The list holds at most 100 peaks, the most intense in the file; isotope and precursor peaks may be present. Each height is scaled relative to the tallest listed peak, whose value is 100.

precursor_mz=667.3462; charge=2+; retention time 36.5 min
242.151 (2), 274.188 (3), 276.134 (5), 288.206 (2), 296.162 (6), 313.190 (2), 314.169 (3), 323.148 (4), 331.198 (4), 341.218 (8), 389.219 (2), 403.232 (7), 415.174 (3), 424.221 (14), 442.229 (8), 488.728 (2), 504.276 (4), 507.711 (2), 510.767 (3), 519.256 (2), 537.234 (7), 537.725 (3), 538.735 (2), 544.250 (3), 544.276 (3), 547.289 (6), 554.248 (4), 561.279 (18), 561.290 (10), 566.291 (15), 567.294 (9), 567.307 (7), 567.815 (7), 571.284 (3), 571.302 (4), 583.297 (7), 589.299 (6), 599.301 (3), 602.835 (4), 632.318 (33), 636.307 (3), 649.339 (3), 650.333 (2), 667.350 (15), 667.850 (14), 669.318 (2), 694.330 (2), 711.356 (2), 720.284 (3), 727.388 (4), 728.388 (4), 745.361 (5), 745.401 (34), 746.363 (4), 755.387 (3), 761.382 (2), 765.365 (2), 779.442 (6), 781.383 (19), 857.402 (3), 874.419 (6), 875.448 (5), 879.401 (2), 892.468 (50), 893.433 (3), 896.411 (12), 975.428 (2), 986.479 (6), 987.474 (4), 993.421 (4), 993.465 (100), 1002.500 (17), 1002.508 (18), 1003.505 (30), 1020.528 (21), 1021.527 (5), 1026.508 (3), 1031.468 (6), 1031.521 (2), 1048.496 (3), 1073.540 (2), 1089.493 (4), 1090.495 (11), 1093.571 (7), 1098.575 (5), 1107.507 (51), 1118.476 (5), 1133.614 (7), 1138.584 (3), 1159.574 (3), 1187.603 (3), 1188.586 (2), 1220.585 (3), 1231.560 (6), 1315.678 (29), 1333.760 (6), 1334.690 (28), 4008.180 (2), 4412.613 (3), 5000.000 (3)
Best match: EALQFIAHNYK [0.99]
Modifications: none; Intensity explained: 35%; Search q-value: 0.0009
Ion assignments: 892.468 [y7], 745.401 [y6], 632.318 [y5], 1003.505 [y8-NH3], 1020.528 [y8], 561.279 [y4], 667.350 [precursor²⁺], 424.221 [y3], 667.850 [precursor²⁺+i], 442.229 [b4], 567.307 [y9²⁺], 1133.614 [y9], 589.299 [b5], 296.162 [b3-H2O], 1021.527 [y8+i], 875.448 [y7-NH3], 323.148 [internal AHN], 602.835 [y10²⁺], 544.250 [y4-NH3], 415.174 [internal HNY], 571.284 [b5-H2O], 314.169 [b3], 510.767 [y8²⁺], 313.190 [internal ALQ], 389.219 [internal LQF]

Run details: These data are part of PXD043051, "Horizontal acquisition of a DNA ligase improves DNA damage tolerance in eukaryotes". Source species: Adineta vaga. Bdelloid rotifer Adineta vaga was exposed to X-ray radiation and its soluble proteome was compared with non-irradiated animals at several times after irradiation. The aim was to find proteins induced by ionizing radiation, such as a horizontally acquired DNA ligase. Sample conditions: material: whole animal soluble protein extract. Digestion enzyme: trypsin. MS instrument: timsTOF Pro.